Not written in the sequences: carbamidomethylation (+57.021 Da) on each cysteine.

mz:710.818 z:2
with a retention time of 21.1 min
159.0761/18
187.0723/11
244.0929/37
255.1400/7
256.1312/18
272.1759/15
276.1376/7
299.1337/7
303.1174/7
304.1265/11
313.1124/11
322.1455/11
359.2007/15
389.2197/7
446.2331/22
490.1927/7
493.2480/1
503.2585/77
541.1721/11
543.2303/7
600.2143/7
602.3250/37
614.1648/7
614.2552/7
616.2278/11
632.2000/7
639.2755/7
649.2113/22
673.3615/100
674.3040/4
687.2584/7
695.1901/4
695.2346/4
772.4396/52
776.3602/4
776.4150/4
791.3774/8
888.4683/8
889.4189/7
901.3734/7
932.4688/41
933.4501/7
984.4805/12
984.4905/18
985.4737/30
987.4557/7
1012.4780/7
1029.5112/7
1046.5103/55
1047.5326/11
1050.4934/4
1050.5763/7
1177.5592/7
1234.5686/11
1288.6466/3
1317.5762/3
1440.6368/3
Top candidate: DAGMNCVAVGSSPR, 0.99
Elemental formula: C55H93N19O21S2; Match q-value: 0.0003; Protein match: BAHD acyltransferase DCR (LOC101495408, A0A1S2Z0F5); Residues: 369-382; Protein's organism: Cicer arietinum; Neutral mass: 1419.621 Da; Order not fixed by the main ion series: D1-A2, P13-R14
Fragment matches: 272.1759 [y2] | 359.2007 [y3] | 446.2331 [y4] | 503.2585 [y5] | 602.3250 [y6] | 673.3615 [y7] | 772.4396 [y8] | 932.4688 [y9] | 1046.5103 [y10] | 1177.5592 [y11] | 1234.5686 [y12] | 187.0723 [b2] | 244.0929 [b3] | 649.2113 [b6] | 159.0761 [a2]

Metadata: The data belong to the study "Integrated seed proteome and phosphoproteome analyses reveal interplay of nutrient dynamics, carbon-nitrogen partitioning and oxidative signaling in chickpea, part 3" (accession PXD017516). Sample origin: Cicer arietinum. Phosphoproteome study of chickpea seeds across three sequential developmental phases (nutrient synthesis, accumulation and utilization), spanning the photoheterotrophic developing seed to mature and germinating seeds. TiO2-enriched phosphopeptides from each phase were analysed in triplicate. Digestion enzyme: trypsin. What were the spectra measured on? TripleTOF 6600.